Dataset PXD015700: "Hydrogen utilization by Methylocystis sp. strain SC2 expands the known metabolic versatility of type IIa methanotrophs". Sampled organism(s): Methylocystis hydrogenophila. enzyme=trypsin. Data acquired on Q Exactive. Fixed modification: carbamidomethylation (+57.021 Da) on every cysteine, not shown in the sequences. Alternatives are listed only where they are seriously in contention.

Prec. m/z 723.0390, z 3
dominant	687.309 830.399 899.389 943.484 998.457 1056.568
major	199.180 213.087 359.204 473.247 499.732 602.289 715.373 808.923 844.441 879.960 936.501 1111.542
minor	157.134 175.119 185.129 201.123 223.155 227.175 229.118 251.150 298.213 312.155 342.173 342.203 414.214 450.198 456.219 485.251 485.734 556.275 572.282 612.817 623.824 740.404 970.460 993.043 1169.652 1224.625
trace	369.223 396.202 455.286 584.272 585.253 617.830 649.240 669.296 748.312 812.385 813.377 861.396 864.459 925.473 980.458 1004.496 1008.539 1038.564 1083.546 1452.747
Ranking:
* HIYASDPDVILIDLENPSR, 0.99
Molecular formula: C96H151N25O32; Monoisotopic mass: 2166.0957 Da; Precursor mass error: -0.2 ppm; Explained intensity: 85%; Bond coverage: 15 of 18; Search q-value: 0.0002
Fragment matches: y1 = 175.119 | int(IL-CO) = 199.180 | int(ID-CO) = 201.123 | int(DP) = 213.087 | a2 = 223.155 | int(IL) = 227.175 | int(ID) = 229.118 | b2 = 251.150 | int(PDV) = 312.155 | y3-NH3 = 342.173 | int(LID) = 342.203 | y3 = 359.204 | b3-H2O = 396.202 | b3 = 414.214 | b8++ = 450.198 | int(ILID) = 455.286 | y4-NH3 = 456.219 | y4 = 473.247 | b4 = 485.251 | b9++ = 499.732 | b10++ = 556.275 | b5 = 572.282 | y5 = 602.289 | b11++ = 612.817 | b6-H2O = 669.296 | b6 = 687.309 | y6 = 715.373 | y7-H2O = 812.385 | y7-NH3 = 813.377 | y7 = 830.399 | b8 = 899.389 | y8-H2O = 925.473 | y8 = 943.484 | a9 = 970.460 | b9 = 998.457 | y9-H2O = 1038.564 | y9 = 1056.568 | a10 = 1083.546 | b10 = 1111.542 | y10 = 1169.652 | b11 = 1224.625 | b13 = 1452.747